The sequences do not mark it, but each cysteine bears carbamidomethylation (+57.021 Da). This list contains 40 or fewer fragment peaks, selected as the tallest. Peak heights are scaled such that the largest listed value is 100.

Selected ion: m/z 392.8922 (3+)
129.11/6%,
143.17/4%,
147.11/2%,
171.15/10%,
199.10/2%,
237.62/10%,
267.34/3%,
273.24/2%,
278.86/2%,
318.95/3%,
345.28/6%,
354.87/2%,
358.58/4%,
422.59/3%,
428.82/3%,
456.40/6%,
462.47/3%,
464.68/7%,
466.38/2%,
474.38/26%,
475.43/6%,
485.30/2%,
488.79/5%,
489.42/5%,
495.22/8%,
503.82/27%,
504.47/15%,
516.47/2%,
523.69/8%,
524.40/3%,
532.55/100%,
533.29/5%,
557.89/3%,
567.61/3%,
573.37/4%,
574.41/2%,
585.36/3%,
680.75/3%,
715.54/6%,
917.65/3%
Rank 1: LGYKLQPTEK - 0.99
Chemical formula: C54H89N13O16 | Theoretical neutral mass: 1175.6550 Da | Mass error: -0.2 ppm | Bonds covered: 6 of 9 | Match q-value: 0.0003 | Neutral mass: 1175.655 Da
Peak identities: 143.17 [a2], 147.11 [y1], 171.15 [b2], 237.62 [y4²⁺], 358.58 [y6²⁺], 422.59 [y7²⁺], 456.40 [y4-H2O], 462.47 [b4], 474.38 [y4], 475.43 [y4 iso1], 495.22 [y8-H2O²⁺ or y8-NH3²⁺], 503.82 [y8²⁺], 523.69 [y9-H2O²⁺ or y9-NH3²⁺], 532.55 [y9²⁺], 715.54 [y6]

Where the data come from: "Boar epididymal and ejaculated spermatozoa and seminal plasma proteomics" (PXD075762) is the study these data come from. The sample under study is from Sus scrofa domesticus. Sample details: strain: Pietrain; material: epididymal spermatozoa; health: mature fertile; fraction: gel band 16; extract: SDS extraction, SDS-PAGE in-gel tryptic digest. Protease for the digest: trypsin. Spectra were recorded on LTQ Orbitrap Velos using CID fragmentation. The fragment scans are low resolution (about ±0.5 m/z).